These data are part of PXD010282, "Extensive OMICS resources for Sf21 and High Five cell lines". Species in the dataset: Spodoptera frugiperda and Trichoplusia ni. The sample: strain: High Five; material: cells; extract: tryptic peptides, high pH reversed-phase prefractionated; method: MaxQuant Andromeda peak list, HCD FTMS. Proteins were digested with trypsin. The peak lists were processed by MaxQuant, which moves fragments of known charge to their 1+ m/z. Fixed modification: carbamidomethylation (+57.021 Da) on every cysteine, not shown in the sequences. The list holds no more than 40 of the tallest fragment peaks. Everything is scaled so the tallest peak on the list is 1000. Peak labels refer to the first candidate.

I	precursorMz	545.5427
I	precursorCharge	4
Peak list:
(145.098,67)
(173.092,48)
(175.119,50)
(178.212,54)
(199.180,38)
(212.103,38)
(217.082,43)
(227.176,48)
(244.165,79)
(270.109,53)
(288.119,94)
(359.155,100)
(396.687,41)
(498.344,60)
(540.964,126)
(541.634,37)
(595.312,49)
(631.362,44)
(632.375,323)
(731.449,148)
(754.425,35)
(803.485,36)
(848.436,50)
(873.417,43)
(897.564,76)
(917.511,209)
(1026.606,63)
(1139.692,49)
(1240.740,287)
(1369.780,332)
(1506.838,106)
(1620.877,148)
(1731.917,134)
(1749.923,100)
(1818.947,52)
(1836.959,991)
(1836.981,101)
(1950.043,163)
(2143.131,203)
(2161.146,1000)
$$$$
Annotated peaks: y1 = 175.119, b2-H2O = 212.103, int. SE = 217.082, b8-H2O^2 = 396.687, y15^3 = 540.964, y8 = 897.564, y9 = 1026.606, y10 = 1139.692, y11 = 1240.740, y12 = 1369.780, y13 = 1506.838, y15 = 1620.877, y16-H2O = 1731.917, y16 = 1749.923, y17-H2O = 1818.947, y17 = 1836.959, y18 = 1950.043
Possible sequences: {"QTISEGGHETIEIASRPVVR": 0.99}
Elemental formula: C92H155N29O32; Monoisotopic mass: 2178.1393 Da; Error: +1.1 ppm; Share of listed intensity explained: 49%; Bond coverage: 11 of 19; From protein: Nesprin-1-like isoform X1 (LOC113497210, A0A7E5VVT2); Position in protein: 11821-11840; Species: Trichoplusia ni; Residues the ladder does not order: Q1-T2, I13-V19